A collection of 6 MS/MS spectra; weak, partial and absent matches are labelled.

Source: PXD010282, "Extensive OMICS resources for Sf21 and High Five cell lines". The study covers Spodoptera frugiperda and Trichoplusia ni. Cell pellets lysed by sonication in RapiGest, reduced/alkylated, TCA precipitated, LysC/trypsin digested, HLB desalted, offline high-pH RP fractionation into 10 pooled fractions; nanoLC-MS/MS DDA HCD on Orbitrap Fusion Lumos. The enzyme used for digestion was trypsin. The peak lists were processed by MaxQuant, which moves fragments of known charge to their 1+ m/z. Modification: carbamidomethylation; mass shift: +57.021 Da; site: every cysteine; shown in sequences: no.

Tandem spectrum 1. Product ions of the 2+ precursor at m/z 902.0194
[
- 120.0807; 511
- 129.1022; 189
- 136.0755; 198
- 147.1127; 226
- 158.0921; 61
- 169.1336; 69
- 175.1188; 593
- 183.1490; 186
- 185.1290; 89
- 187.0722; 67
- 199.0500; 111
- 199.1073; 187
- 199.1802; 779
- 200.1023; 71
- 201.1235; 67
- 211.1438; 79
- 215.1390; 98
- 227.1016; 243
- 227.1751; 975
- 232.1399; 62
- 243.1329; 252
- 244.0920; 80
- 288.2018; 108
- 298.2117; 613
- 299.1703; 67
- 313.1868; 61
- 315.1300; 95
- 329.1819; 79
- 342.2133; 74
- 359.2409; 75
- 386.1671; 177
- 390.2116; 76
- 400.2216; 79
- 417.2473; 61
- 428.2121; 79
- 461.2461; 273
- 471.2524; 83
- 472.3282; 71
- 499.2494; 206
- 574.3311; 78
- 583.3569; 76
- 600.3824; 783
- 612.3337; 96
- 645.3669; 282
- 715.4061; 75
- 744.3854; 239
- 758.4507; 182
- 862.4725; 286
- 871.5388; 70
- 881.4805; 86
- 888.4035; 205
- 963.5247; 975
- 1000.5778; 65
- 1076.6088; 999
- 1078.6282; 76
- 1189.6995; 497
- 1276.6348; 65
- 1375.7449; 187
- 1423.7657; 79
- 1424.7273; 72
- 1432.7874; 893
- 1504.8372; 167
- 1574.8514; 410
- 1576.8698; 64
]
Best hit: unknown

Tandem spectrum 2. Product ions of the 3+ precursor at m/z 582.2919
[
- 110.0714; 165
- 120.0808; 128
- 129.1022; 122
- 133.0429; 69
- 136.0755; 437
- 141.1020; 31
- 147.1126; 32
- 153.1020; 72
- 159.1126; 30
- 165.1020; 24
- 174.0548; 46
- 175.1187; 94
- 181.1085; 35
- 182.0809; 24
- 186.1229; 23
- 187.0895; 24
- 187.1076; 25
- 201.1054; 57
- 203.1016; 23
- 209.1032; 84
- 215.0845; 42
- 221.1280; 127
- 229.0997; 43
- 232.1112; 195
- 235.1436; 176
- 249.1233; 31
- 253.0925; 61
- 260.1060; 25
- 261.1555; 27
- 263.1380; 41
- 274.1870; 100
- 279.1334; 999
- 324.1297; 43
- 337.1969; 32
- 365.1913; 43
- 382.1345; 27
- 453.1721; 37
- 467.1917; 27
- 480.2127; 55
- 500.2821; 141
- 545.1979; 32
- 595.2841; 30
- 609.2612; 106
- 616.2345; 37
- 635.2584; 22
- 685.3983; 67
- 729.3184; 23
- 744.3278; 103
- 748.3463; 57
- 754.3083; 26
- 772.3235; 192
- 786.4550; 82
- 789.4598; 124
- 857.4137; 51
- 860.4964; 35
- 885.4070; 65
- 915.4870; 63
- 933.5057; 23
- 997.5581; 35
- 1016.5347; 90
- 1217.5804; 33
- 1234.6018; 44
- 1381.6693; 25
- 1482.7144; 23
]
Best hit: CVSVACAHAPLYLAGR
Reliability: 55%
Peak labels:
[
- 110.0714; 165 <H immonium>
- 120.0808; 128 <?>
- 129.1022; 122 <?>
- 133.0429; 69 <a1>
- 136.0755; 437 <Y immonium>
- 141.1020; 31 <?>
- 147.1126; 32 <?>
- 153.1020; 72 <?>
- 159.1126; 30 <?>
- 165.1020; 24 <?>
- 174.0548; 46 <?>
- 175.1187; 94 <y1>
- 181.1085; 35 <?>
- 182.0809; 24 <?>
- 186.1229; 23 <?>
- 187.0895; 24 <?>
- 187.1076; 25 <?>
- 201.1054; 57 <?>
- 203.1016; 23 <?>
- 209.1032; 84 <?>
- 215.0845; 42 <?>
- 221.1280; 127 <?>
- 229.0997; 43 <?>
- 232.1112; 195 <a2>
- 235.1436; 176 <?>
- 249.1233; 31 <?>
- 253.0925; 61 <?>
- 260.1060; 25 <b2>
- 261.1555; 27 <?>
- 263.1380; 41 <?>
- 274.1870; 100 <?>
- 279.1334; 999 <?>
- 324.1297; 43 <?>
- 337.1969; 32 <?>
- 365.1913; 43 <?>
- 382.1345; 27 <?>
- 453.1721; 37 <?>
- 467.1917; 27 <?>
- 480.2127; 55 <?>
- 500.2821; 141 <?>
- 545.1979; 32 <?>
- 595.2841; 30 <?>
- 609.2612; 106 <?>
- 616.2345; 37 <?>
- 635.2584; 22 <?>
- 685.3983; 67 <?>
- 729.3184; 23 <?>
- 744.3278; 103 <?>
- 748.3463; 57 <?>
- 754.3083; 26 <?>
- 772.3235; 192 <?>
- 786.4550; 82 <?>
- 789.4598; 124 <y7>
- 857.4137; 51 <?>
- 860.4964; 35 <y8>
- 885.4070; 65 <?>
- 915.4870; 63 <?>
- 933.5057; 23 <?>
- 997.5581; 35 <y9>
- 1016.5347; 90 <?>
- 1217.5804; 33 <?>
- 1234.6018; 44 <?>
- 1381.6693; 25 <?>
- 1482.7144; 23 <?>
]

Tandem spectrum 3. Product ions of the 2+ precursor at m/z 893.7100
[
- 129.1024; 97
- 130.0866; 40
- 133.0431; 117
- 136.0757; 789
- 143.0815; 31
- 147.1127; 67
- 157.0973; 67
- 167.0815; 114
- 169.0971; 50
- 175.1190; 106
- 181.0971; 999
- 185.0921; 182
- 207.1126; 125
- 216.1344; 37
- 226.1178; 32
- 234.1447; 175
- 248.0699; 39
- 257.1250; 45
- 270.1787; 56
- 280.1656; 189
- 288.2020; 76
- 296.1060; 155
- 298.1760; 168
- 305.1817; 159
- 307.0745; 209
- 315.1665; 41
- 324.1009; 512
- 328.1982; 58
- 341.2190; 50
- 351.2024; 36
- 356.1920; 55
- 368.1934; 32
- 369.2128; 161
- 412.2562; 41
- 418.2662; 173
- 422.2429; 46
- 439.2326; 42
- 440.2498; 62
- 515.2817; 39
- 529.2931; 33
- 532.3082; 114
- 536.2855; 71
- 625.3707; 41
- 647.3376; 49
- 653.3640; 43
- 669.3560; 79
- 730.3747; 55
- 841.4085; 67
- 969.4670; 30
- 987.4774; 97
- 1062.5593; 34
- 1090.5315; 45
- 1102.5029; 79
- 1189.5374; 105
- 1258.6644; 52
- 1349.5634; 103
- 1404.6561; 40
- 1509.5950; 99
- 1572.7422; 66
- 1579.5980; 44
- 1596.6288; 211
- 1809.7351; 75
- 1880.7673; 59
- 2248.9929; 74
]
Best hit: unidentified

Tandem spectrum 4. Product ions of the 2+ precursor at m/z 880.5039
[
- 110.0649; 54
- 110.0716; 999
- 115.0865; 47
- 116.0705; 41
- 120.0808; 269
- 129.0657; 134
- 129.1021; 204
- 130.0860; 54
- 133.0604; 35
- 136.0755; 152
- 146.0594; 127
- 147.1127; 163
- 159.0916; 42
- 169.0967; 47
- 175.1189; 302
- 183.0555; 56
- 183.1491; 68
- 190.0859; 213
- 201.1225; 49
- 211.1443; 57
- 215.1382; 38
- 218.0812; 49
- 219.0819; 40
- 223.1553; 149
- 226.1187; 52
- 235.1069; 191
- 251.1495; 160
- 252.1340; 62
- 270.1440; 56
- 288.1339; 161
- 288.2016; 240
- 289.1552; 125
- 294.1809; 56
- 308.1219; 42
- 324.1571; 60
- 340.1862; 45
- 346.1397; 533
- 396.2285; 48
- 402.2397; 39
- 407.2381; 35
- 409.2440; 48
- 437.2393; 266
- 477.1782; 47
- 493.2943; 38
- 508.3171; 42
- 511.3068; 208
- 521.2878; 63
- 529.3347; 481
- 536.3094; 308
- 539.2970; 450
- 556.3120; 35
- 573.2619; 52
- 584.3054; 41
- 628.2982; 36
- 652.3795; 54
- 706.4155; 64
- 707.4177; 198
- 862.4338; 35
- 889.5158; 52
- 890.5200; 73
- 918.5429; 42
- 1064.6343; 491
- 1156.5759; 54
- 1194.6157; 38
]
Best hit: no peptide assigned

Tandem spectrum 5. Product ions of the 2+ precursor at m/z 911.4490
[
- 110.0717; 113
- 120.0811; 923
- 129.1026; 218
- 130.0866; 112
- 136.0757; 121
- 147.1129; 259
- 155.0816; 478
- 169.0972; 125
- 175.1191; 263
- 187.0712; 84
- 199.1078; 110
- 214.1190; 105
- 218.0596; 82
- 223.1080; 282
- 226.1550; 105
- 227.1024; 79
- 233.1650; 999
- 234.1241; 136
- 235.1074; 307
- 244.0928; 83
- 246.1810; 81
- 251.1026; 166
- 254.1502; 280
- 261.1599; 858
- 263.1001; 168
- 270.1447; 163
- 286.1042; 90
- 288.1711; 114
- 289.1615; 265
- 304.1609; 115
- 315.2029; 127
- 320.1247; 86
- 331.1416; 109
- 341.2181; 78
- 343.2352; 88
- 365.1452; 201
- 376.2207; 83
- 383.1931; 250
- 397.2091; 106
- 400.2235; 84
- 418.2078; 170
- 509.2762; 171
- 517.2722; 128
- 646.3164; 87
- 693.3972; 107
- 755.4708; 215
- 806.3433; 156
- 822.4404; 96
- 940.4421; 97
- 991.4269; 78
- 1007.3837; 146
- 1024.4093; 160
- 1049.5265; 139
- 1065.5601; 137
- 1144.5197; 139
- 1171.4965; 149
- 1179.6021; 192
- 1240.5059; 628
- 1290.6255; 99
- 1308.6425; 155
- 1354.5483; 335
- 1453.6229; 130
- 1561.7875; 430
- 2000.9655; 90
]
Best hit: unassigned

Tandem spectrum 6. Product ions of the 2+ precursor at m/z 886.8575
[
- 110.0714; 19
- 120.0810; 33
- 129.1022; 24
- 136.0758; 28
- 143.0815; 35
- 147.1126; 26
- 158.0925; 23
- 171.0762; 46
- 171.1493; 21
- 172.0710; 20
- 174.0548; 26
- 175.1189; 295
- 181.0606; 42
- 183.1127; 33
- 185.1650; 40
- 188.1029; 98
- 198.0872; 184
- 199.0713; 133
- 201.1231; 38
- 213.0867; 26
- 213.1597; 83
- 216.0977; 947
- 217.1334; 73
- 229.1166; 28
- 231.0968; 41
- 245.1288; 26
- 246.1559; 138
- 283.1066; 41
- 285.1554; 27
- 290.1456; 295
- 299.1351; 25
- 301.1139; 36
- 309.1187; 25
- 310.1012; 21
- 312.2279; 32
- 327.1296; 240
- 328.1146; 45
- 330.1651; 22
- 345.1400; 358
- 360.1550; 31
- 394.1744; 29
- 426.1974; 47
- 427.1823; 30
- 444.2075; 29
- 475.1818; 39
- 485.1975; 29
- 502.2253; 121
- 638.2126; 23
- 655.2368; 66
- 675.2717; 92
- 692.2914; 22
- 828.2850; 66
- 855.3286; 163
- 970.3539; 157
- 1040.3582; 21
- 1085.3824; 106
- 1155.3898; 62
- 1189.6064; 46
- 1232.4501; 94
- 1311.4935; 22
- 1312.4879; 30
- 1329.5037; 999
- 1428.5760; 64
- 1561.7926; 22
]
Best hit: not identified